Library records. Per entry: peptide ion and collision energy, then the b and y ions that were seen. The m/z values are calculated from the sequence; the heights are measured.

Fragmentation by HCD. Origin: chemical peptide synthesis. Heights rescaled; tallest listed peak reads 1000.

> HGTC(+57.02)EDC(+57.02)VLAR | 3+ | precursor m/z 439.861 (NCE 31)
MZ=175.12, rel_int=473, label=y1
MZ=195.09, rel_int=234, label=b2
MZ=246.16, rel_int=312, label=y2
MZ=293.11, rel_int=82, label=b5++
MZ=296.14, rel_int=118, label=b3
MZ=359.24, rel_int=1000, label=y3
MZ=456.17, rel_int=334, label=b4
MZ=458.31, rel_int=422, label=y4
MZ=585.21, rel_int=183, label=b5
MZ=618.34, rel_int=341, label=y5
MZ=700.24, rel_int=187, label=b6
MZ=860.27, rel_int=126, label=b7

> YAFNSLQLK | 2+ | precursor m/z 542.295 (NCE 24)
MZ=147.11, rel_int=64, label=y1
MZ=235.11, rel_int=679, label=b2
MZ=260.20, rel_int=73, label=y2
MZ=382.18, rel_int=69, label=b3
MZ=388.26, rel_int=53, label=y3
MZ=425.25, rel_int=203, label=y7++
MZ=460.76, rel_int=17, label=y8++
MZ=496.22, rel_int=28, label=b4
MZ=501.34, rel_int=70, label=y4
MZ=583.25, rel_int=23, label=b5
MZ=588.37, rel_int=182, label=y5
MZ=696.34, rel_int=10, label=b6
MZ=702.41, rel_int=358, label=y6
MZ=824.39, rel_int=11, label=b7
MZ=849.48, rel_int=1000, label=y7
MZ=920.52, rel_int=296, label=y8
MZ=937.48, rel_int=14, label=b8

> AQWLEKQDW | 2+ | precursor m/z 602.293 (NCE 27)
MZ=200.10, rel_int=804, label=b2
MZ=205.10, rel_int=185, label=y1
MZ=320.12, rel_int=117, label=y2
MZ=386.18, rel_int=240, label=b3
MZ=448.18, rel_int=63, label=y3
MZ=499.27, rel_int=75, label=b4
MZ=500.25, rel_int=18, label=b8++
MZ=502.75, rel_int=70, label=y7++
MZ=566.77, rel_int=19, label=y8++
MZ=576.28, rel_int=213, label=y4
MZ=628.31, rel_int=35, label=b5
MZ=705.32, rel_int=383, label=y5
MZ=756.40, rel_int=14, label=b6
MZ=818.40, rel_int=375, label=y6
MZ=884.46, rel_int=84, label=b7
MZ=999.49, rel_int=230, label=b8
MZ=1004.48, rel_int=1000, label=y7

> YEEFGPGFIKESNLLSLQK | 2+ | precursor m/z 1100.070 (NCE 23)
MZ=147.11, rel_int=55, label=y1
MZ=388.26, rel_int=251, label=y3
MZ=475.29, rel_int=444, label=y4
MZ=588.37, rel_int=88, label=y5
MZ=626.25, rel_int=73, label=b5
MZ=787.45, rel_int=474, label=y14++
MZ=806.39, rel_int=72, label=b14++
MZ=815.96, rel_int=594, label=y15++
MZ=862.93, rel_int=101, label=b15++
MZ=889.50, rel_int=989, label=y16++
MZ=902.53, rel_int=225, label=y8
MZ=927.39, rel_int=117, label=b8
MZ=954.02, rel_int=1000, label=y17++
MZ=962.99, rel_int=121, label=b17++
MZ=1018.54, rel_int=113, label=y18++
MZ=1027.02, rel_int=701, label=b18++
MZ=1031.57, rel_int=113, label=y9
MZ=1040.47, rel_int=213, label=b9
MZ=1159.67, rel_int=341, label=y10
MZ=1272.75, rel_int=111, label=y11
MZ=1419.82, rel_int=83, label=y12
MZ=1573.89, rel_int=208, label=y14
MZ=1630.92, rel_int=88, label=y15
MZ=1724.85, rel_int=329, label=b15
MZ=1924.97, rel_int=109, label=b17

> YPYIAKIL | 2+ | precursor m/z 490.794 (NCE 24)
MZ=132.10, rel_int=95, label=y1
MZ=245.19, rel_int=79, label=y2
MZ=261.12, rel_int=223, label=b2
MZ=360.74, rel_int=82, label=y6++
MZ=368.71, rel_int=15, label=b6++
MZ=373.28, rel_int=33, label=y3
MZ=409.26, rel_int=1000, label=y7++
MZ=424.19, rel_int=77, label=b3
MZ=425.25, rel_int=133, label=b7++
MZ=444.32, rel_int=134, label=y4
MZ=537.27, rel_int=56, label=b4
MZ=557.40, rel_int=126, label=y5
MZ=608.31, rel_int=39, label=b5
MZ=720.47, rel_int=333, label=y6
MZ=736.40, rel_int=139, label=b6
MZ=817.52, rel_int=125, label=y7
MZ=849.49, rel_int=99, label=b7

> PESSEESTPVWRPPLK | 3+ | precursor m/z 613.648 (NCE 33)
MZ=147.11, rel_int=202, label=y1
MZ=227.10, rel_int=357, label=b2
MZ=260.20, rel_int=19, label=y2
MZ=314.13, rel_int=179, label=b3
MZ=398.75, rel_int=49, label=y6++
MZ=401.17, rel_int=110, label=b4
MZ=448.28, rel_int=25, label=y7++
MZ=454.30, rel_int=229, label=y4
MZ=496.81, rel_int=646, label=y8++
MZ=530.21, rel_int=153, label=b5
MZ=547.33, rel_int=48, label=y9++
MZ=590.85, rel_int=25, label=y10++
MZ=610.40, rel_int=178, label=y5
MZ=655.37, rel_int=84, label=y11++
MZ=659.25, rel_int=175, label=b6
MZ=693.32, rel_int=31, label=b12++
MZ=719.89, rel_int=28, label=y12++
MZ=746.28, rel_int=73, label=b7
MZ=763.40, rel_int=57, label=y13++
MZ=796.48, rel_int=614, label=y6
MZ=806.92, rel_int=232, label=y14++
MZ=846.92, rel_int=31, label=b15++
MZ=847.33, rel_int=58, label=b8
MZ=871.44, rel_int=138, label=y15++
MZ=895.55, rel_int=230, label=y7
MZ=992.60, rel_int=1000, label=y8
MZ=1093.65, rel_int=56, label=y9
MZ=1180.68, rel_int=72, label=y10

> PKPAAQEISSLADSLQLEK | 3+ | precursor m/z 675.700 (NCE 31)
MZ=147.11, rel_int=122, label=y1
MZ=226.15, rel_int=347, label=b2
MZ=259.15, rel_int=12, label=y4++
MZ=276.16, rel_int=77, label=y2
MZ=361.70, rel_int=176, label=b7++
MZ=389.24, rel_int=137, label=y3
MZ=394.24, rel_int=29, label=b4
MZ=418.24, rel_int=137, label=b8++
MZ=461.75, rel_int=60, label=b9++
MZ=465.28, rel_int=33, label=b5
MZ=505.27, rel_int=128, label=b10++
MZ=508.78, rel_int=41, label=y9++
MZ=517.30, rel_int=152, label=y4
MZ=561.81, rel_int=35, label=b11++
MZ=593.34, rel_int=78, label=b6
MZ=630.38, rel_int=97, label=y5
MZ=654.84, rel_int=59, label=b13++
MZ=698.36, rel_int=42, label=b14++
MZ=717.41, rel_int=242, label=y6
MZ=722.38, rel_int=362, label=b7
MZ=832.44, rel_int=667, label=y7
MZ=835.47, rel_int=137, label=b8
MZ=851.95, rel_int=25, label=y16++
MZ=900.47, rel_int=82, label=y17++
MZ=903.48, rel_int=1000, label=y8
MZ=922.50, rel_int=91, label=b9
MZ=1009.53, rel_int=171, label=b10
MZ=1016.56, rel_int=192, label=y9
MZ=1103.59, rel_int=227, label=y10
MZ=1122.62, rel_int=39, label=b11
MZ=1190.63, rel_int=342, label=y11
MZ=1303.71, rel_int=37, label=y12
MZ=1432.75, rel_int=22, label=y13

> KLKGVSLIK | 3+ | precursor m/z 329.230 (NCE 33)
MZ=147.11, rel_int=1000, label=y1
MZ=187.14, rel_int=19, label=y3++
MZ=230.66, rel_int=14, label=y4++
MZ=242.19, rel_int=368, label=b2
MZ=260.20, rel_int=774, label=y2
MZ=263.69, rel_int=8, label=b5++
MZ=307.21, rel_int=8, label=b6++
MZ=363.75, rel_int=14, label=b7++
MZ=370.28, rel_int=507, label=b3
MZ=372.75, rel_int=71, label=y7++
MZ=373.28, rel_int=146, label=y3
MZ=427.30, rel_int=36, label=b4
MZ=429.29, rel_int=12, label=y8++
MZ=460.31, rel_int=309, label=y4
MZ=526.37, rel_int=23, label=b5
MZ=559.38, rel_int=18, label=y5
MZ=613.40, rel_int=36, label=b6
MZ=616.40, rel_int=204, label=y6
MZ=726.49, rel_int=37, label=b7
MZ=744.50, rel_int=54, label=y7

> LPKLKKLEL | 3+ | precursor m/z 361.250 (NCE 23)
MZ=132.10, rel_int=18, label=y1
MZ=211.14, rel_int=4, label=b2
MZ=261.14, rel_int=4, label=y2
MZ=290.71, rel_int=1, label=b5++
MZ=339.24, rel_int=9, label=b3
MZ=354.76, rel_int=4, label=b6++
MZ=374.23, rel_int=2, label=y3
MZ=411.30, rel_int=3, label=b7++
MZ=436.30, rel_int=40, label=y7++
MZ=475.82, rel_int=50, label=b8++
MZ=484.83, rel_int=1000, label=y8++
MZ=502.32, rel_int=10, label=y4
MZ=630.42, rel_int=15, label=y5
MZ=708.51, rel_int=7, label=b6
MZ=743.50, rel_int=46, label=y6
MZ=871.60, rel_int=10, label=y7

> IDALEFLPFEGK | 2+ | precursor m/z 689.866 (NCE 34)
MZ=147.11, rel_int=42, label=y1
MZ=204.13, rel_int=134, label=y2
MZ=229.12, rel_int=238, label=b2
MZ=300.16, rel_int=249, label=b3
MZ=333.18, rel_int=114, label=y3
MZ=413.24, rel_int=11, label=b4
MZ=480.25, rel_int=54, label=y4
MZ=542.28, rel_int=27, label=b5
MZ=577.30, rel_int=1000, label=y5
MZ=689.35, rel_int=64, label=b6
MZ=690.38, rel_int=316, label=y6
MZ=802.43, rel_int=7, label=b7
MZ=837.45, rel_int=214, label=y7
MZ=966.49, rel_int=199, label=y8
MZ=1079.58, rel_int=121, label=y9
MZ=1150.61, rel_int=29, label=y10
MZ=1265.64, rel_int=102, label=y11